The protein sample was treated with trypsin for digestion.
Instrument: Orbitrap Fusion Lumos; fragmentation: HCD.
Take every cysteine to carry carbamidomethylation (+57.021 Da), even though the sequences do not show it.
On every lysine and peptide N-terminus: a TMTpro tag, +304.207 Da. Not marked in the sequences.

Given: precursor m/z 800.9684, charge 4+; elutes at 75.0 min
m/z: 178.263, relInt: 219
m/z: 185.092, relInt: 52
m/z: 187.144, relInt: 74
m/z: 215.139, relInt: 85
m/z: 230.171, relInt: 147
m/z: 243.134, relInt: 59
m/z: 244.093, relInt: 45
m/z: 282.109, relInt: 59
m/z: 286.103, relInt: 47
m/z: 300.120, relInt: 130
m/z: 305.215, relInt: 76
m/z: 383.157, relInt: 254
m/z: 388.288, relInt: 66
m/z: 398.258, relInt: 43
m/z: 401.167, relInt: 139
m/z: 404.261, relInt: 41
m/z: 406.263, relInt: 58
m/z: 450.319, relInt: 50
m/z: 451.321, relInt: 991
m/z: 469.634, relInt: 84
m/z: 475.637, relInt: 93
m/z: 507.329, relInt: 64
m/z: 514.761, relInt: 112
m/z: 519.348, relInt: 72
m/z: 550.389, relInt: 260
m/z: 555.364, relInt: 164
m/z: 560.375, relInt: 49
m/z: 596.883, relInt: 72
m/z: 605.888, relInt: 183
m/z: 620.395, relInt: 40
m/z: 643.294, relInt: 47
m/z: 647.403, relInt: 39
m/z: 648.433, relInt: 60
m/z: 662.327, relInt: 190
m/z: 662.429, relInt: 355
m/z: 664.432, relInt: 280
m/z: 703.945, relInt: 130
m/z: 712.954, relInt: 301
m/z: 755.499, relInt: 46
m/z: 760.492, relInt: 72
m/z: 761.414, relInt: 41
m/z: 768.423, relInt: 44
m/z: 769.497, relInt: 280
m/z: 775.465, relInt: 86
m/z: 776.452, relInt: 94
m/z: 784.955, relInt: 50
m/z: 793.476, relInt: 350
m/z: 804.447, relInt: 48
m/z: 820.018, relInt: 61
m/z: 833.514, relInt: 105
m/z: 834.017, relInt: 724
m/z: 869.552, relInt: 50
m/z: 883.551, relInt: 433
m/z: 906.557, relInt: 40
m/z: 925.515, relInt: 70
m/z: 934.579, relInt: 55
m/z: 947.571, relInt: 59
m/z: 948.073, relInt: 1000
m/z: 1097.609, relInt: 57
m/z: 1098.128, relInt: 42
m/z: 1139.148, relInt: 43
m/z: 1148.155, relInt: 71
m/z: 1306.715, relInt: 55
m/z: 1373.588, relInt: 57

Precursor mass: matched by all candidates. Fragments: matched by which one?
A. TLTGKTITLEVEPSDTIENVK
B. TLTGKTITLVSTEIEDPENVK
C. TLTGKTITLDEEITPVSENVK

Choice A (TLTGKTITLEVEPSDTIENVK). How many b and y ions does each candidate match? 18 for A, 12 for B and 12 for C.

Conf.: 99%
Peak assignments:
185.092: int. PS
187.144: int. LT-CO
215.139: int. LT
243.134: int. LE
244.093: int. EN
282.109: int. PSD-H2O
300.120: int. PSD
305.215: whole tag
401.167: int. PSDT
406.263: b1
451.321: y1
519.348: b2
550.389: y2
555.364: b5++
596.883: b6-H2O++
605.888: b6++
620.395: b3
643.294: int. PSDTIE
647.403: y3-NH3
662.429: b7++
664.432: y3
703.945: b8-H2O++
712.954: b8++
760.492: b9-H2O++
769.497: b9++
775.465: y4-H2O
776.452: y4-NH3
793.476: y4
834.017: b10++
883.551: b11++
906.557: y5
948.073: b12++
1139.148: b16-H2O++
1148.155: b16++
1306.715: y9